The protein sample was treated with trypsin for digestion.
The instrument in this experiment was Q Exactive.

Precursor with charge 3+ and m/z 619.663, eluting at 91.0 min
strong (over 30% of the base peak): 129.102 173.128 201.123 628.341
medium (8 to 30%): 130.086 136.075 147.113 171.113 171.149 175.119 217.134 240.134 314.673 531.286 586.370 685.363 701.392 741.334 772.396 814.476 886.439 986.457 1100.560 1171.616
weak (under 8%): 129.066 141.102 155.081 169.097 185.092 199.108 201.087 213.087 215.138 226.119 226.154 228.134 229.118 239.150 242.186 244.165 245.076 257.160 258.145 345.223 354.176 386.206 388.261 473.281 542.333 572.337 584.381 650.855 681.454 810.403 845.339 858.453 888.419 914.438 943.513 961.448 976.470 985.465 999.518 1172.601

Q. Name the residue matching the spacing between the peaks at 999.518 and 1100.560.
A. The peaks are 101.042 apart, matching threonine (T) with residue mass 101.048.

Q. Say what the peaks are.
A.
m/z 129.066: internal GA
m/z 129.102: y1-H2O
m/z 130.086: y1-NH3
m/z 147.113: y1
m/z 155.081: internal GP
m/z 173.128: a2
m/z 201.123: b2
m/z 215.138: internal TL
m/z 226.119: internal PGA
m/z 228.134: internal LN
m/z 229.118: internal DL
m/z 242.186: internal LK
m/z 245.076: internal ED
m/z 257.160: y2-H2O
m/z 258.145: y2-NH3
m/z 314.673: y6^2
m/z 354.176: internal PGAQ
m/z 386.206: y3-NH3
m/z 531.286: y5
m/z 628.341: y6
m/z 685.363: y7
m/z 772.396: y8
m/z 858.453: b8
m/z 886.439: y9
m/z 999.518: y10
m/z 1100.560: y11
m/z 1171.616: y12
m/z 1172.601: b11

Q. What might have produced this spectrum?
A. SLEDLKATLNSGPGAQQK (99%)

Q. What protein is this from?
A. CAP-Gly domain-containing linker protein 2 (Clip2, O55156, Rattus norvegicus), residues 628 to 645; it is shared, with other genes numbering 2.

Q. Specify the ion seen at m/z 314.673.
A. Peak m/z 314.673 -> y6^2: the last 6 residues (PGAQQK), charge 2+.

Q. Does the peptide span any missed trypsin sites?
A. Cleavage was missed after K6, for a total of 1.